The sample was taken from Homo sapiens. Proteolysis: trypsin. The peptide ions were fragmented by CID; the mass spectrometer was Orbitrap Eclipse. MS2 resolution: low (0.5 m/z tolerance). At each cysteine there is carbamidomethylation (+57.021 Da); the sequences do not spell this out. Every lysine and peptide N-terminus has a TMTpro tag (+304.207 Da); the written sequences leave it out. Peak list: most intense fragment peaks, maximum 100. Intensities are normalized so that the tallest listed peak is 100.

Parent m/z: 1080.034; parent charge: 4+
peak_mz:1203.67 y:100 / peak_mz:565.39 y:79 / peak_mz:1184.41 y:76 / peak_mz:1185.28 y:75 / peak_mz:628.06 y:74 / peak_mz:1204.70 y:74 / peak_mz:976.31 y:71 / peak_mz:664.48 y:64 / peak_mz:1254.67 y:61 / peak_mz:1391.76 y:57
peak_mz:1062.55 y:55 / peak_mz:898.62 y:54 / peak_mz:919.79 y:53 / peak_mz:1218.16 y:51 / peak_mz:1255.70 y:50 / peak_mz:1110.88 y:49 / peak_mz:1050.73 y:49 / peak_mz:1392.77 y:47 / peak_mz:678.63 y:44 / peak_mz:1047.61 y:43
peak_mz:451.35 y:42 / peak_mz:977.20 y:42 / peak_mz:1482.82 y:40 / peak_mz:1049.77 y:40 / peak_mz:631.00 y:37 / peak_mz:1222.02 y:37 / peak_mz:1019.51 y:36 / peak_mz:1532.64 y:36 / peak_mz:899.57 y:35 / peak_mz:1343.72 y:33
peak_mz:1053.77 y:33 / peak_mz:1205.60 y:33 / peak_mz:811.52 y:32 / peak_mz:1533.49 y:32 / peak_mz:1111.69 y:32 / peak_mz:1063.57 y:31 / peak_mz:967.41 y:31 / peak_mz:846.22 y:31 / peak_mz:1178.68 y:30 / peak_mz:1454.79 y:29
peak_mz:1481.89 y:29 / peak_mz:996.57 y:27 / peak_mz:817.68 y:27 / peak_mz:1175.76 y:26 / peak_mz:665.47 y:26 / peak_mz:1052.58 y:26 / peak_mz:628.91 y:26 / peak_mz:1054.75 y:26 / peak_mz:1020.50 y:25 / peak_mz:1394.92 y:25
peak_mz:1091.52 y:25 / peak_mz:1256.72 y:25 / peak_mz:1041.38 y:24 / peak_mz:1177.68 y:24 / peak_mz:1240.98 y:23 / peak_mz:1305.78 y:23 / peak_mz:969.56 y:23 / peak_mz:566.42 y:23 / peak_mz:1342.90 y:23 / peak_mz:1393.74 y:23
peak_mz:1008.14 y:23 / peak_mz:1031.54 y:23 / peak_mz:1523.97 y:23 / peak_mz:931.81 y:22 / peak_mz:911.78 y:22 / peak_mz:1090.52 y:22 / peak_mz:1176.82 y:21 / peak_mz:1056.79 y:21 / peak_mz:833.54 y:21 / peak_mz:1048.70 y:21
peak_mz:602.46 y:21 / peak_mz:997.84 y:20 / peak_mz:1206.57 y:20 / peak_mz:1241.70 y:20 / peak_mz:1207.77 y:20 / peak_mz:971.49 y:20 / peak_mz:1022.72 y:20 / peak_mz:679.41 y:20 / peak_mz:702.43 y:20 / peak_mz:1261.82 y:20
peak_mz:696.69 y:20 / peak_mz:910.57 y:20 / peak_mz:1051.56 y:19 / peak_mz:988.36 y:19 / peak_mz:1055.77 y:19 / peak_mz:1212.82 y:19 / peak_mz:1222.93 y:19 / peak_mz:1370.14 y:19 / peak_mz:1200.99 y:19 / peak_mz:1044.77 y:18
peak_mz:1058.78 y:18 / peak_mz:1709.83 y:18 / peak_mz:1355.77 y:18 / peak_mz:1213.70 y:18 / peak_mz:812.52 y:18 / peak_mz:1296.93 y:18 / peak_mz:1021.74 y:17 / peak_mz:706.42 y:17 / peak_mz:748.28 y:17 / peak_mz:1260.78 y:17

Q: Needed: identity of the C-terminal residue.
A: Lysine [K].

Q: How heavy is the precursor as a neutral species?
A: Evaluating 4 × (m/z − 1.00728) gives 4316.107 Da.

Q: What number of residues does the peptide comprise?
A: 34 amino acid residues.

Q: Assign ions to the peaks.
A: 451.35 y1 | 565.39 y2 | 664.48 y3 | 811.52 y4 | 898.62 y5 | 969.56 y6 | 1254.67 y9 | 628.06 y9^2+ | 1355.77 y10 | 678.63 y10^2+ | 817.68 y12^2+ | 1053.77 y16^2+ | 1110.88 y17^2+ | 1184.41 y18^2+ | 1240.98 y19^2+ | 1370.14 y21^2+ | 702.43 b4 | 833.54 b5 | 1019.51 b7 | 1090.52 b8 | 1203.67 b9 | 1260.78 b10 | 1391.76 b11 | 1049.77 b17^2+ | 1342.90 b22^2+ | 1481.89 b24^2+ | 1532.64 b25^2+ | 566.42 y2 M+1 | 665.47 y3 M+1 | 812.52 y4 M+1 | 899.57 y5 M+1 | 1020.50 b7 M+1 | 1204.70 b9 M+1 | 1255.70 y9 M+1 | 1392.77 b11 M+1

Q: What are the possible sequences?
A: LGLNMGEAIGMSTEELFNDEDLDYTPTSASFVNK
P(correct): 0.99

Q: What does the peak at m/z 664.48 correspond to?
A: Peak m/z 664.48 -> y3: the last 3 residues (VNK), charge 1+.

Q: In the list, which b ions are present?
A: b4, b5, b7, b8, b9, b10, b11, b17, b22, b24 and b25.

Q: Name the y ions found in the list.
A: y1, y2, y3, y4, y5, y6, y9, y10, y12, y16, y17, y18, y19 and y21.

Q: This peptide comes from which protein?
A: TATA-binding protein-associated factor 172 (BTAF1, O14981), residues 153 to 186.